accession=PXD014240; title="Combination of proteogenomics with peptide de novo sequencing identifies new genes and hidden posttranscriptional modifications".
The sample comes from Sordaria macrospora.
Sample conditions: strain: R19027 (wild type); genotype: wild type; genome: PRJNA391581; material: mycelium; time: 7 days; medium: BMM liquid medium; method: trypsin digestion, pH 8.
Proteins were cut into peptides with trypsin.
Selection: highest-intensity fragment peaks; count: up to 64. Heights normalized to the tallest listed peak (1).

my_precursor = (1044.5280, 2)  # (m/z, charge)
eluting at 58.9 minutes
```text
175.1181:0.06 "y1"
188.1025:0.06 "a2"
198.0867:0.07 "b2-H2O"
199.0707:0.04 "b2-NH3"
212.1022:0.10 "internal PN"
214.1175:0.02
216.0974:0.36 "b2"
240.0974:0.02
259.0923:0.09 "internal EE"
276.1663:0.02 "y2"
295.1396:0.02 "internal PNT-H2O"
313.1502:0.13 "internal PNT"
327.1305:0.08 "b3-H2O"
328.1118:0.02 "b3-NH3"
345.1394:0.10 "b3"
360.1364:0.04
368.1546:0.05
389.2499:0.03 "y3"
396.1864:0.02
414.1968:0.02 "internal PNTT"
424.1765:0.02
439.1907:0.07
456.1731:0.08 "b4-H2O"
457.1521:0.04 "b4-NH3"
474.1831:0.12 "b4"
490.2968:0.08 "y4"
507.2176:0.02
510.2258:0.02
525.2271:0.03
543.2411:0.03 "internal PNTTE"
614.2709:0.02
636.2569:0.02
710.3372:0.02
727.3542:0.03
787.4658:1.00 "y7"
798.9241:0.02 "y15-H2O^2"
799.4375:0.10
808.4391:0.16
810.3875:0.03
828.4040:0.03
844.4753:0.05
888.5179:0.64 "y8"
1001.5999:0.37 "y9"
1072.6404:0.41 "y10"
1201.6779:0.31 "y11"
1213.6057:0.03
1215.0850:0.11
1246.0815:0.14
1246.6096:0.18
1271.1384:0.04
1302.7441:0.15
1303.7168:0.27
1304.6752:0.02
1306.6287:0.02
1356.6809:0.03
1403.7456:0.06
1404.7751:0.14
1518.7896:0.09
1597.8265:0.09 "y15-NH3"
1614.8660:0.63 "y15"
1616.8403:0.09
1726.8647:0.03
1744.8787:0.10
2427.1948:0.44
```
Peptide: NTEEPNTTEALTPSLTLTR
Posterior probability: 99%
Not ruled out: nothing close
PTMs: none | Precursor error: +1.5 ppm | Intensity explained: 65% | Bond coverage: 12 of 18 | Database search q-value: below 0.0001 | Taxon: Sordaria macrospora | Order not shown by the fragments: N1-T2, P5-T8, P13-L15